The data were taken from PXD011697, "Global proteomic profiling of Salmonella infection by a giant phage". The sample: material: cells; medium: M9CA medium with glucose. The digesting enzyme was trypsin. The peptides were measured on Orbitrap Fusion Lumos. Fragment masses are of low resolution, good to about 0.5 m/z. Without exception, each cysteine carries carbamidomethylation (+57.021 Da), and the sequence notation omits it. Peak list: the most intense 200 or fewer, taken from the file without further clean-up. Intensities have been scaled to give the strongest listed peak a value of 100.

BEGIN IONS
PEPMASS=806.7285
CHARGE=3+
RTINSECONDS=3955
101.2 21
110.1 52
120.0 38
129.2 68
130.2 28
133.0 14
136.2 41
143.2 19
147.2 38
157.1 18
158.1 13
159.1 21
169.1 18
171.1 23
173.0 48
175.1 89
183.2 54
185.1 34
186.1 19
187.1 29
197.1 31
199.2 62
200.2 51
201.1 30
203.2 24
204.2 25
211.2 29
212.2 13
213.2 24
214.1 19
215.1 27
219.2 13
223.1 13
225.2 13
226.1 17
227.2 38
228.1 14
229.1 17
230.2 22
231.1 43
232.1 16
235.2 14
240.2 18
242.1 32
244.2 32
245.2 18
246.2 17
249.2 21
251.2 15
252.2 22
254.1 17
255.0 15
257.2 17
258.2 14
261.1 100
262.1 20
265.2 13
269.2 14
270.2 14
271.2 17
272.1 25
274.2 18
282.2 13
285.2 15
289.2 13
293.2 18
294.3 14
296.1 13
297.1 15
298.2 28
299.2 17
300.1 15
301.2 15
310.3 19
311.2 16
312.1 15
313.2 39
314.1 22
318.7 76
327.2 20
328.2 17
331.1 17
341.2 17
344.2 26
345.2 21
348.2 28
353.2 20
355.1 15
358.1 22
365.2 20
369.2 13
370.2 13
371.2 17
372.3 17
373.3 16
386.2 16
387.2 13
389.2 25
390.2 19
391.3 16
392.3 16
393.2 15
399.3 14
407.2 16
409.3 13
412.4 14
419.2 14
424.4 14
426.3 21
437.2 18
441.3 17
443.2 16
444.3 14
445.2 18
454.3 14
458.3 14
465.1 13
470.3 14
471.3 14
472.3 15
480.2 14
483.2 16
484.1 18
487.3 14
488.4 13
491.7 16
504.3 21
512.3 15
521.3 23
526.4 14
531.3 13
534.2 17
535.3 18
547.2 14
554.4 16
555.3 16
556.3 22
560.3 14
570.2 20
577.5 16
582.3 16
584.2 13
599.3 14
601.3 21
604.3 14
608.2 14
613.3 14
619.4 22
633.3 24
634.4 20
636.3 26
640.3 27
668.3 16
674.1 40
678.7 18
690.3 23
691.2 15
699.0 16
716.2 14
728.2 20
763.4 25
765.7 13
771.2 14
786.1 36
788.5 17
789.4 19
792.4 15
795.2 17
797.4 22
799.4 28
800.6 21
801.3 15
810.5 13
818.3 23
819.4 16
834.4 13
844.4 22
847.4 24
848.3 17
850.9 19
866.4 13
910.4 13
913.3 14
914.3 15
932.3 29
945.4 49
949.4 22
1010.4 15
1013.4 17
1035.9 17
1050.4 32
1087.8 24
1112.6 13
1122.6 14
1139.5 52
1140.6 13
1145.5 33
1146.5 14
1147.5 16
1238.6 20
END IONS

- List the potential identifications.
  LLGDRYEYEVITTNDDRW[+3.9949]R [90%]

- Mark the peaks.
  y3++ 261.1 | y1+ 175.1 | y4++ 318.7 | a2+ 199.2 | y2++ 183.2 | b9+ 1139.5 | imm. Y 136.2 | y15+++ 674.1 | b2+ 227.2 | y4+ 636.3 | b7+ or y6-H2O+ 847.4 | y3+ 521.3 | b10+ 1238.6 | y2+ 365.2 | y13++ 850.9 | b8+ or y15++ 1010.4 | b4+ 399.3 | b9+ isotope 1140.6 | b14++ 834.4